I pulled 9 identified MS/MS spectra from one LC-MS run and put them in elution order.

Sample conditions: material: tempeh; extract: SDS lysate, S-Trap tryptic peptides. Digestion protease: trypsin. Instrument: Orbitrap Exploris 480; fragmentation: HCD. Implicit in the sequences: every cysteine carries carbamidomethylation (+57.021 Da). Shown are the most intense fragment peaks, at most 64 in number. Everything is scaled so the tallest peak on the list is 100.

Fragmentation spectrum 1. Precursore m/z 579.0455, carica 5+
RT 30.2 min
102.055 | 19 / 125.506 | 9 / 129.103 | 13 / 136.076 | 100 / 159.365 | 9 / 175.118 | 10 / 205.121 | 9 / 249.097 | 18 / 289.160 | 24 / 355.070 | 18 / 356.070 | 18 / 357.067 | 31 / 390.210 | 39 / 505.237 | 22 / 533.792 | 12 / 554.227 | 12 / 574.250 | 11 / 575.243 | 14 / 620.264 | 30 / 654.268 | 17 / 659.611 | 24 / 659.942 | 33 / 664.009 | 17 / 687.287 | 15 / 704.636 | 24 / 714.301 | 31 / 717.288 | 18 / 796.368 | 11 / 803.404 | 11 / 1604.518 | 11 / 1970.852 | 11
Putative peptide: QHSSGGYDGDTNKHHGTTGGYNDDTNR
Reliability: 90%
Modifications: none
Annotated peaks:
136.076: Y immonium
175.118: y1+
249.097: b2-NH3+
289.160: y2+
390.210: y3+
505.237: y4+
554.227: b6+
620.264: y5+
687.287: y19+++
717.288: b7+

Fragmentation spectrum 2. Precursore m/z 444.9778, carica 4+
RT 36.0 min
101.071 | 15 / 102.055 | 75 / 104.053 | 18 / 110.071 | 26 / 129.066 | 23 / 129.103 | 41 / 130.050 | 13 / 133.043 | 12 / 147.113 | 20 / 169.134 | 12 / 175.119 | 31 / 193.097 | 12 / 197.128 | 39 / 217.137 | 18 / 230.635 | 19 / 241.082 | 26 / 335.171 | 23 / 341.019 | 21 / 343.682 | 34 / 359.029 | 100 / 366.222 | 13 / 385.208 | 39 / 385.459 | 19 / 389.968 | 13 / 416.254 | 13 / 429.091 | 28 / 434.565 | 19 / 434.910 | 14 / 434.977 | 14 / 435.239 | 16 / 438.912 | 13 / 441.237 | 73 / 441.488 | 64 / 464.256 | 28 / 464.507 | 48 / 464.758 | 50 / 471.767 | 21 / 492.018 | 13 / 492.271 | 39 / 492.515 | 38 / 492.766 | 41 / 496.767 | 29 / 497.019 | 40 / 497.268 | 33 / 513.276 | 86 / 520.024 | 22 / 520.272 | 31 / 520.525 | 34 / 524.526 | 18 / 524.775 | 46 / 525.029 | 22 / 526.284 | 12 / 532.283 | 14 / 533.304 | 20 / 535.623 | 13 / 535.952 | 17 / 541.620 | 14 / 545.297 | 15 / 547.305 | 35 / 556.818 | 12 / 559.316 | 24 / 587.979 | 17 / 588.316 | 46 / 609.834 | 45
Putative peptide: IMDNQSEQLEGKEKK
Reliability: 90%
Modifications: none
Annotated peaks:
101.071: Q immonium
102.055: E immonium
104.053: M immonium
129.103: y1-H2O+
147.113: y1+
197.128: y5+++
217.137: a2+
416.254: y7++
435.239: y11+++
471.767: y8-NH3++
588.316: y10++

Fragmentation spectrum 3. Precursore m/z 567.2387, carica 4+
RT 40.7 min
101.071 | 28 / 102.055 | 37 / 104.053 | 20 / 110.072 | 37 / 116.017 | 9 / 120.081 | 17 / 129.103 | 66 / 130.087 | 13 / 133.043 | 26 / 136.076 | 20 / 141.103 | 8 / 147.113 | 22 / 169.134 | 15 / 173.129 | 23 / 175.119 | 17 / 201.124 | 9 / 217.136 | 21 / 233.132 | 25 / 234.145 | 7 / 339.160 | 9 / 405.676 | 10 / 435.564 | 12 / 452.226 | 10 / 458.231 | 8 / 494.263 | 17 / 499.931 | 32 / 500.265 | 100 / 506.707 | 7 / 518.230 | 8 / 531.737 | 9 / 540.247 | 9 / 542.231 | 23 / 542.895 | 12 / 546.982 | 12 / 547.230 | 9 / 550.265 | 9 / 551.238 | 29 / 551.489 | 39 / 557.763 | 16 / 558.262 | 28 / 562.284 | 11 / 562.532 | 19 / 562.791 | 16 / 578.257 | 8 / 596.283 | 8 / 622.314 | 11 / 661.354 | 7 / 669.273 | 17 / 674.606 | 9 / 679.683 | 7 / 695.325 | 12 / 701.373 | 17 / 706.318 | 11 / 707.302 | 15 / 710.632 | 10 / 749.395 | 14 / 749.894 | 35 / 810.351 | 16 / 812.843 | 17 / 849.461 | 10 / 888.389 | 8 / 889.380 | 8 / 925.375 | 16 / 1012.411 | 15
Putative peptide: M(+15.99)IDEHPNLCQSDDECMKK
Reliability: 90%
Modifications: oxidation on M1
Annotated peaks:
101.071: Q immonium
102.055: E immonium
104.053: M immonium
110.072: H immonium
129.103: y1-H2O+
130.087: y1-NH3+
133.043: C(cam) immonium
147.113: y1+
233.132: a2+
339.160: y5-H2O++
405.676: y6++
506.707: y8++
542.231: y13+++
551.238: precursor-CH4SO++++
551.489: precursor-CH4SO++++ M+1
578.257: b5-CH4SO+
669.273: y16+++
695.325: y5+
707.302: y11++
810.351: y6+
812.843: y13++
925.375: y7+
1012.411: y8+

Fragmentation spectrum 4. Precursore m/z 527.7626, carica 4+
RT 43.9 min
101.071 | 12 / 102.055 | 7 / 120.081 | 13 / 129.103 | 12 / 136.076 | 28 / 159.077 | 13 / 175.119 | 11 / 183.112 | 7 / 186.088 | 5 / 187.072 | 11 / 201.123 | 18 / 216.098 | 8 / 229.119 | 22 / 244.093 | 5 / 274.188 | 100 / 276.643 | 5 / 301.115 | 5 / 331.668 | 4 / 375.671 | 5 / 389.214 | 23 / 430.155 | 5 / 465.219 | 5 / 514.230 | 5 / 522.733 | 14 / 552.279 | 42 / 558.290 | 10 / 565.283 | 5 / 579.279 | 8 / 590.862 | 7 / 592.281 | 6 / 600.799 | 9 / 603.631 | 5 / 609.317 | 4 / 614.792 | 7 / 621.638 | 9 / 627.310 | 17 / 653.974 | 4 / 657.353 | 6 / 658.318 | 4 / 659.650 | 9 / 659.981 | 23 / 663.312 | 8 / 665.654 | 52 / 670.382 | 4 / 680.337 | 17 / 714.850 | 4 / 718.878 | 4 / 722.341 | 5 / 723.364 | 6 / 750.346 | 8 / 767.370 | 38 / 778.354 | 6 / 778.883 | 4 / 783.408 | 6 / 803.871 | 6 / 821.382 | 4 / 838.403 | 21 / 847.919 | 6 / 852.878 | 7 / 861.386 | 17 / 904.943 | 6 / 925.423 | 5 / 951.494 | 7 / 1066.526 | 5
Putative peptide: IDANEEKNKDLASQYDVR
Reliability: 99%
Modifications: none
Annotated peaks:
101.071: Q immonium
102.055: E immonium
136.076: Y immonium
159.077: internal-AS
175.119: y1+
186.088: internal-AN
187.072: internal-DA
201.123: a2+
216.098: internal-SQ
229.119: b2+
244.093: internal-NE
274.188: y2+
276.643: y4++
301.115: internal-DAN
331.668: y5-H2O++
375.671: y6-NH3++
389.214: y3+
430.155: internal-DANE
552.279: y4+
579.279: b10++
603.631: y15+++
627.310: y16+++
663.312: y5-NH3+
665.654: y17+++
680.337: y5+
714.850: b13++
718.878: y12++
750.346: y6-NH3+
767.370: y6+
778.883: b14++
821.382: y7-NH3+
838.403: y7+
847.919: y14++
904.943: y15++
951.494: y8+
1066.526: y9+
Probably mixed in: NQRESYFVDAQPK (3+, m/z 527.93): y5+ 558.290, y6+ 657.353, b6+ 778.354, b7+ 925.423

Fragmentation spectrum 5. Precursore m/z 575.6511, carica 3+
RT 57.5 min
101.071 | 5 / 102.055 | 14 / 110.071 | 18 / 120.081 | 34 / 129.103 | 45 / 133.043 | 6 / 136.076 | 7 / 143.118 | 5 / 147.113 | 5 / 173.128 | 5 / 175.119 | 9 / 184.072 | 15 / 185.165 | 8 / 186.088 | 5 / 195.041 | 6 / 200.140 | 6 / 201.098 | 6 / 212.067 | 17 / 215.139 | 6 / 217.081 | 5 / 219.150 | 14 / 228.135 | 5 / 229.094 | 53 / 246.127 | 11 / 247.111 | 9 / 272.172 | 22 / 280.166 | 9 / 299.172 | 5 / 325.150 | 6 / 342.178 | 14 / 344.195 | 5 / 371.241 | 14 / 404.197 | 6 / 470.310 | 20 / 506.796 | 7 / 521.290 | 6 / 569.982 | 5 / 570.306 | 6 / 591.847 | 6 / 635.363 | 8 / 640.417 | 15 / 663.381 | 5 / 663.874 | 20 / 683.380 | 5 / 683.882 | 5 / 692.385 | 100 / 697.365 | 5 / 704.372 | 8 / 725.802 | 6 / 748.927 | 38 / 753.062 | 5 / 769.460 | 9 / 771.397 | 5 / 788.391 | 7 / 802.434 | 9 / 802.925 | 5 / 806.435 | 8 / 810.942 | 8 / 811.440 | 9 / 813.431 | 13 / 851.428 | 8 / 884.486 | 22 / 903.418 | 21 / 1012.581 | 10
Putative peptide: NNLGGSGLKDEGLVVPR
Reliability: 99%
Modifications: none
Annotated peaks:
102.055: E immonium
175.119: y1+
200.140: internal-NL-CO
201.098: a2+
212.067: b2-NH3+
228.135: internal-NL
229.094: b2+
272.172: y2+
325.150: b3-NH3+
342.178: b3+
371.241: y3+
470.310: y4+
506.796: y9++
591.847: y11++
635.363: y12++
640.417: y6+
663.874: y13++
683.380: y14-H2O++
683.882: y14-H2O++ M+1
692.385: y14++
748.927: y15++
769.460: y7+
884.486: y8+
1012.581: y9+

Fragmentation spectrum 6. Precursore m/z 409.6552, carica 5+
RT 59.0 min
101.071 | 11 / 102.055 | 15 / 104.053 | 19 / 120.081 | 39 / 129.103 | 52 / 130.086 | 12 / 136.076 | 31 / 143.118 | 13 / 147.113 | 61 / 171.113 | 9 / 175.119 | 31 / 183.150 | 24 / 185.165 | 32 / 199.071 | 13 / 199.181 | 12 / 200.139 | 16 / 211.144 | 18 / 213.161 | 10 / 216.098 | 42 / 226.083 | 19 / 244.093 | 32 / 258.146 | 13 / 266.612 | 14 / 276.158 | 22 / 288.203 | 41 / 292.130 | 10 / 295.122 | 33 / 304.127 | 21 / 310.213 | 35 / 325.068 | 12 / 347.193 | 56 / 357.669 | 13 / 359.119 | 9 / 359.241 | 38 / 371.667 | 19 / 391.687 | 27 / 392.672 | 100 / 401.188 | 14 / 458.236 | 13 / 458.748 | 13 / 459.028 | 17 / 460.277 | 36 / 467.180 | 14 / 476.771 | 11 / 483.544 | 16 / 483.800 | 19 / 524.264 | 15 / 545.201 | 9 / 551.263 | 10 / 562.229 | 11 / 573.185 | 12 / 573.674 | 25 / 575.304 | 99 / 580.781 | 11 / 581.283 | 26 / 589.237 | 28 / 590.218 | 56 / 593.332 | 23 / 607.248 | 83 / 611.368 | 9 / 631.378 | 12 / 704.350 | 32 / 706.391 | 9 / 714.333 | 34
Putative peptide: LVLSKNKPLVVQFQKFR
Reliability: 90%
Modifications: none
Annotated peaks:
101.071: Q immonium
120.081: F immonium
175.119: y1+
185.165: a2+
213.161: b2+
476.771: y7++
573.674: y14+++
611.368: y15+++
631.378: y10++

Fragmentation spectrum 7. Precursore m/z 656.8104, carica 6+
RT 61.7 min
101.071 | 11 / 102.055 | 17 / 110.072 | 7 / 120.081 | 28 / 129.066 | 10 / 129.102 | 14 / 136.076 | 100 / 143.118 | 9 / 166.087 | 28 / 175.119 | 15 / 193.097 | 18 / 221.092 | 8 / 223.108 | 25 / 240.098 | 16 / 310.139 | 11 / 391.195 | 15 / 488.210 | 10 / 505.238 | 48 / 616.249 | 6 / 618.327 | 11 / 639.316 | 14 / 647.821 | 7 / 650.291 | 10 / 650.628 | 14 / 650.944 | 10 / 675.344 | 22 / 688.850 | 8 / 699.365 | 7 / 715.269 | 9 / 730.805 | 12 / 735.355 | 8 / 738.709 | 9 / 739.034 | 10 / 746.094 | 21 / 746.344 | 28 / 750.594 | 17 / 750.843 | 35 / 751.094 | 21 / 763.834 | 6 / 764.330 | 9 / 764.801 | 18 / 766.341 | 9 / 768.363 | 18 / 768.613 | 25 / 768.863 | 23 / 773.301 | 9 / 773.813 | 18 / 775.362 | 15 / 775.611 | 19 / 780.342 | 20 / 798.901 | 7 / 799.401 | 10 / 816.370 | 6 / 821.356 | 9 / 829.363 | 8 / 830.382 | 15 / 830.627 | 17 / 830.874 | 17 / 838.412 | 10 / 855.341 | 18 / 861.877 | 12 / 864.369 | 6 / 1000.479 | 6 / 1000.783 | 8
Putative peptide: GYDGDTNKQHDATGVYPGIDIGRDHGTTGVYGLNTDR
Reliability: 90%
Modifications: none
Annotated peaks:
101.071: Q immonium
110.072: H immonium
136.076: Y immonium
175.119: y1+
193.097: a2+
221.092: b2+
391.195: y3+
488.210: y4-NH3+
505.238: y4+
616.249: b11++
618.327: y5+
675.344: y6+
730.805: b14++
738.709: y21+++
780.342: b15++
838.412: y7+
861.877: b16++

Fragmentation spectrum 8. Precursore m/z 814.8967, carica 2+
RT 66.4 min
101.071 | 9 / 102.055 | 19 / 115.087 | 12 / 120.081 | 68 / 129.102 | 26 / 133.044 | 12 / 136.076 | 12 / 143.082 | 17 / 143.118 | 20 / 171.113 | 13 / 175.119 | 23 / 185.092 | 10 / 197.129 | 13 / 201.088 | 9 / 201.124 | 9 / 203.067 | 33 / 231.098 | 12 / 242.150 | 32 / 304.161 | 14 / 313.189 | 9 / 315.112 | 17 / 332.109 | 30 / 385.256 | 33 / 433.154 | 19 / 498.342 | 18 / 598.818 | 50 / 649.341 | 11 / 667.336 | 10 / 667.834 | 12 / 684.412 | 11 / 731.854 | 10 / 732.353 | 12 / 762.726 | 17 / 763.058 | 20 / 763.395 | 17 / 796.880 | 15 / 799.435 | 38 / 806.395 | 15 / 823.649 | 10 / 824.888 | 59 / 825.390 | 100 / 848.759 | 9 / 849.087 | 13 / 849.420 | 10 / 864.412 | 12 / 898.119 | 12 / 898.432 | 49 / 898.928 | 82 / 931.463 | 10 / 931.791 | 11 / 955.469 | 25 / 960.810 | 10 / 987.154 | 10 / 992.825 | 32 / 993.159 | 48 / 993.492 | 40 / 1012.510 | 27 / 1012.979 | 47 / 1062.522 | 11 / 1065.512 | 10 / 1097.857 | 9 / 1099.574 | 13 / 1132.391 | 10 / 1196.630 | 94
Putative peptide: SDETPSNVDADIPLR
Reliability: 99%
Modifications: none
Annotated peaks:
102.055: E immonium
175.119: y1+
203.067: b2+
332.109: b3+
385.256: y3+
433.154: b4+
498.342: y4+
598.818: y11++
649.341: y12++
684.412: y6+
799.435: y7+
1099.574: y10+
1196.630: y11+

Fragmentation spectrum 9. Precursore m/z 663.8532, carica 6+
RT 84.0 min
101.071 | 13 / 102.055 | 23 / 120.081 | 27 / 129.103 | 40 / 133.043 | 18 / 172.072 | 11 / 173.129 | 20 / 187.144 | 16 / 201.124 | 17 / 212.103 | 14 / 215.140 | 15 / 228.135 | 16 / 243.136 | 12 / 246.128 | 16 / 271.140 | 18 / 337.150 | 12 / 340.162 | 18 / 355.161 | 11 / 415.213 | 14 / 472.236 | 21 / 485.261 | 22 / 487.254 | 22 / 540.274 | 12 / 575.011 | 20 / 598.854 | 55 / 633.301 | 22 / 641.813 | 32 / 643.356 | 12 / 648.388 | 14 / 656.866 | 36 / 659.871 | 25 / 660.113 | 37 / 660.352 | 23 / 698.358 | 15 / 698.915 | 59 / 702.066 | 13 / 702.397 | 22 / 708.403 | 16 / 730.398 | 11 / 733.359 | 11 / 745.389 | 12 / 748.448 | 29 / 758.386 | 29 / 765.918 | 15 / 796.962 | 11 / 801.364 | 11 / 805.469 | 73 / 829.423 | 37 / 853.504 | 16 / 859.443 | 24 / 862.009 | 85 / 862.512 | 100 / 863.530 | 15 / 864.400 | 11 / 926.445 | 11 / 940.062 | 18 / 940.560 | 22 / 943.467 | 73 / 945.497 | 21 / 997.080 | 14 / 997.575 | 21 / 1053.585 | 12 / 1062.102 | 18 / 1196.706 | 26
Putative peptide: FRLPEDANPNQISCTLENGVLNVTVPKVEKKPENK
Reliability: 90%
Modifications: only the fixed ones
Annotated peaks:
101.071: Q immonium
102.055: E immonium
120.081: F immonium
129.103: y1-H2O+
133.043: C(cam) immonium
172.072: internal-NG
173.129: internal-IS-CO
187.144: internal-TL-CO
201.124: internal-IS
212.103: internal-NP
215.140: internal-TL
228.135: internal-LN
243.136: internal-LE
271.140: internal-NGV
340.162: internal-PNQ
415.213: b7++
472.236: b8++
487.254: y4+
575.011: y15+++
598.854: y10++
633.301: b11-NH3++
641.813: b11++
643.356: b5+
648.388: y11++
698.358: b12++
698.915: y12++
733.359: b13-NH3++
748.448: y13++
758.386: b6+
796.962: y14-NH3++
805.469: y14++
829.423: b7+
853.504: y15-NH3++
862.009: y15++
862.512: y15++ M+1
926.445: b8-NH3+
940.062: y17++
940.560: y17++ M+1
943.467: b8+
997.080: y18++
997.575: y18++ M+1
1196.706: y10+